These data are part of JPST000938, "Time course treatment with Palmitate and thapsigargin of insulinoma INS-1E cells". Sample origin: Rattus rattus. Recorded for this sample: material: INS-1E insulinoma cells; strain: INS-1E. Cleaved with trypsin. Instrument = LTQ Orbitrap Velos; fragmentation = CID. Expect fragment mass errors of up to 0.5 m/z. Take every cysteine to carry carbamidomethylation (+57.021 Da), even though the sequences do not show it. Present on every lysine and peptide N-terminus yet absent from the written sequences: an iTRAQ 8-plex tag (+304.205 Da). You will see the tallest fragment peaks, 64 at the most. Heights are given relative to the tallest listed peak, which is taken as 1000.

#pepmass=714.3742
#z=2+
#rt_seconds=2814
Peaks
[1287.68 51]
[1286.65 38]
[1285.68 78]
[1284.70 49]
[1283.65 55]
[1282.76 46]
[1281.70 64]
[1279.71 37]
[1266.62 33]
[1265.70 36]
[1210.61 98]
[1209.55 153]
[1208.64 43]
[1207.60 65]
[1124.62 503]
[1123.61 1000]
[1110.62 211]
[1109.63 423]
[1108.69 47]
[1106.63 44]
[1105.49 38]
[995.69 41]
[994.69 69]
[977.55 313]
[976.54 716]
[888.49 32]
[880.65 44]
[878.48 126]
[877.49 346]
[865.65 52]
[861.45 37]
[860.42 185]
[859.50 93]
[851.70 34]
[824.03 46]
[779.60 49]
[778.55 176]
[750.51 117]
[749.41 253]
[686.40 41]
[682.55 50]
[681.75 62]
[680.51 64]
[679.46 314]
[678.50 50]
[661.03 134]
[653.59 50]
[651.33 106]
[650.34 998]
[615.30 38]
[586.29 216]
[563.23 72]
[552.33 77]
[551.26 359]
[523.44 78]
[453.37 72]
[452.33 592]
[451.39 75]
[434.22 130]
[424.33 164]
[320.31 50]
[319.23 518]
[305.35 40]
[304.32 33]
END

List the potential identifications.
* FVQVSEDSGR (confidence 99%)

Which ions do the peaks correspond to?
319.23 = y3, 434.22 = y4, 563.23 = y5, 650.34 = y6, 749.41 = y7, 877.49 = y8, 976.54 = y9, 452.33 = b1, 551.26 = b2, 679.46 = b3, 778.55 = b4, 865.65 = b5, 994.69 = b6, 1109.63 = b7, 859.50 = y8-H2O, 860.42 = y8-NH3, 424.33 = a1, 523.44 = a2, 453.37 = b1 13C, 552.33 = b2 13C, 651.33 = y6 13C, 680.51 = b3 13C, 779.60 = b4 13C, 861.45 = y8-NH3 13C, 878.48 = y8 13C, 977.55 = y9 13C, 995.69 = b6 13C, 1110.62 = b7 13C

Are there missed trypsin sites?
Count: 0.

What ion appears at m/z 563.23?
The ion y5 accounts for m/z 563.23: the last 5 residues (EDSGR), charge 1+.

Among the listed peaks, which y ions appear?
y3, y4, y5, y6, y7, y8 and y9.